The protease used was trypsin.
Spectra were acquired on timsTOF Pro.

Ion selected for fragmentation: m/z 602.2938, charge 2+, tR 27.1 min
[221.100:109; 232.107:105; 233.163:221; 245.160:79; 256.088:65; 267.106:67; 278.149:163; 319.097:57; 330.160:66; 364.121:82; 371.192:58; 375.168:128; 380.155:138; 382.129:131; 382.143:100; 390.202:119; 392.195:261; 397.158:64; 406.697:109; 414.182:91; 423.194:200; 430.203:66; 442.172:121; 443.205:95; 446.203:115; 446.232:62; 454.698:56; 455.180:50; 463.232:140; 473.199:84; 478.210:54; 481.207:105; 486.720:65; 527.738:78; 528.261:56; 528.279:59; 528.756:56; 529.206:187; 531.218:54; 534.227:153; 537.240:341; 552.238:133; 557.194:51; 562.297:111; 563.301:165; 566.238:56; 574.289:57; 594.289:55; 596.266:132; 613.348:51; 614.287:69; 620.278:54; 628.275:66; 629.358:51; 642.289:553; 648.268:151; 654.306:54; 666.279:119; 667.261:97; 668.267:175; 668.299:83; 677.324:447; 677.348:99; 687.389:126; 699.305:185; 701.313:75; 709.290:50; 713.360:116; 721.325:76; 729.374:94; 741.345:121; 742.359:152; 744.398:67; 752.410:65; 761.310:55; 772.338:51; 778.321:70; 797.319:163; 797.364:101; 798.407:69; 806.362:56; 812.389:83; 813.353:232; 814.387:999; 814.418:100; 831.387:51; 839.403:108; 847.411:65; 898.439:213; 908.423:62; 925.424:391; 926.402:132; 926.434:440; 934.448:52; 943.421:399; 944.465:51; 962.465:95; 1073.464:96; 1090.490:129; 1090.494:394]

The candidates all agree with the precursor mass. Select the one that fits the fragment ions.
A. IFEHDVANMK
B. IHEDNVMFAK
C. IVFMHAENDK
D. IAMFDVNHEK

Answer: A

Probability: 99%
Ions assigned:
233.163: a2
267.106: internal EH
278.149: y2
330.160: y6-H2O++
375.168: y3-NH3
390.202: b3
392.195: y3
406.697: b7++
423.194: internal HDVA
446.203: y4-NH3
463.232: y4
537.240: y9-NH3++
562.297: y5
614.287: a5
642.289: b5
677.324: y6
713.360: a6
741.345: b6
797.364: y7-NH3
812.389: b7
814.387: y7
898.439: a8
908.423: b8-H2O
925.424: y8-H2O
926.402: y8-NH3
926.434: b8
943.421: y8
1073.464: y9-NH3
1090.494: y9